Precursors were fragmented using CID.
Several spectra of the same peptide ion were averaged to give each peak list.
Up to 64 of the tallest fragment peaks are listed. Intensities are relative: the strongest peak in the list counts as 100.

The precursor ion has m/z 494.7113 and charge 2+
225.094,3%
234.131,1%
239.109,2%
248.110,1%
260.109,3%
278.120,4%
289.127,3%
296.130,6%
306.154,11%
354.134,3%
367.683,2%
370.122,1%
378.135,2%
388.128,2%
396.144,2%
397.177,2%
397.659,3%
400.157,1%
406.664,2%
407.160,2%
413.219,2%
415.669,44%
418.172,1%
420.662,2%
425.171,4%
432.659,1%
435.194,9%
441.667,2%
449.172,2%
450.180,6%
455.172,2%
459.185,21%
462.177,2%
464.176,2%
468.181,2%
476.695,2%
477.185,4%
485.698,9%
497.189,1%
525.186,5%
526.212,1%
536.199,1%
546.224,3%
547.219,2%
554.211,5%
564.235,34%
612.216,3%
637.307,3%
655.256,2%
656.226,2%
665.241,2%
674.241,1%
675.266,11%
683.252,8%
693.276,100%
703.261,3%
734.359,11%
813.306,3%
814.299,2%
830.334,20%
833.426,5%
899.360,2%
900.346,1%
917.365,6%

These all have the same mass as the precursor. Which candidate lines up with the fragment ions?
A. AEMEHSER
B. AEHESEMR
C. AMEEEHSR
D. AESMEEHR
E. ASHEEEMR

ASHEEEMR, choice E. Matched b and y fragment ions: 3 for A, 7 for B, 3 for C, 3 for D and 12 for E.

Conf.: confident
Assigned peaks: y2 (306.15) | y3 (435.19) | y4 (564.24) | y5 (693.28) | y6 (830.33) | y6²⁺ (415.67) | y7 (917.37) | y7²⁺ (459.19) | b3 (296.13) | b4 (425.17) | b5 (554.21) | b6 (683.25) | y2-NH3 (289.13) | y3-NH3 (418.17) | y4-H2O (546.22) | y5-H2O (675.27) | y6-NH3 (813.31) | y6-H2O²⁺ (406.66) | y7-H2O (899.36) | y7-H2O²⁺ (450.18) | b3-H2O (278.12) | b4-H2O (407.16) | b5-H2O (536.20) | b6-H2O (665.24) | a4 (397.18) | a5 (526.21) | a6 (655.26) | p-H2O²⁺ (485.70) | int(SH) (225.09) | int(SHE) (354.13) | int(EEE-H2O) (370.12) | int(HEE-H2O) (378.14) | int(EEE) (388.13) | int(HEE) (396.14) | int(HEEE) (525.19) | y4-H2O iso1 (547.22) | y6-NH3 iso1 (814.30)